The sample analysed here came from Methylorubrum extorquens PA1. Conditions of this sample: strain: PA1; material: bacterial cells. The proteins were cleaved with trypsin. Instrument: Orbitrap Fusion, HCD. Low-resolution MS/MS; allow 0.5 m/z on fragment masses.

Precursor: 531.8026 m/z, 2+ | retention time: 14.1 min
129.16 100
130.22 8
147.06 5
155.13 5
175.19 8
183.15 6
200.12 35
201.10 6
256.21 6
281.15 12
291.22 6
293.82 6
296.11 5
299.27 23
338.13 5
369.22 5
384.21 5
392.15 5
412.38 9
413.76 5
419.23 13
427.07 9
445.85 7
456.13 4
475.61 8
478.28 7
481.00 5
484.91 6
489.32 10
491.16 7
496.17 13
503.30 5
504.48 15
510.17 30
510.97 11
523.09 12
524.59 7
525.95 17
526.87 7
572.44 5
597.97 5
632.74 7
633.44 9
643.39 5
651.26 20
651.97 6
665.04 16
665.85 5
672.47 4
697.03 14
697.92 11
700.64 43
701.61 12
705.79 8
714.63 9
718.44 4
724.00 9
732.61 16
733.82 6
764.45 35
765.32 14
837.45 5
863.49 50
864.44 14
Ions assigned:
147.06,y1
291.22,y3
392.15,y4
651.26,y6
764.45,y7
863.49,y8
200.12,b2
299.27,b3
412.38,b4
572.44,b5
129.16,y1-H2O
183.15,b2-NH3
281.15,b3-H2O
643.39,a6
523.09,parent-H2O 2+
765.32,y7 M+1
864.44,y8 M+1
Interpretation: AKVLC(cam)VTSGK
Certainty: very strong
Calculated monoisotopic mass: 1061.5903 Da
Mass error: +0.3 ppm
Intensity explained: 45%
From protein: Septum site-determining protein MinD (minD, A0A1S1P9K6)
Protein positions: 2-11
Neutral mass: 1061.591 Da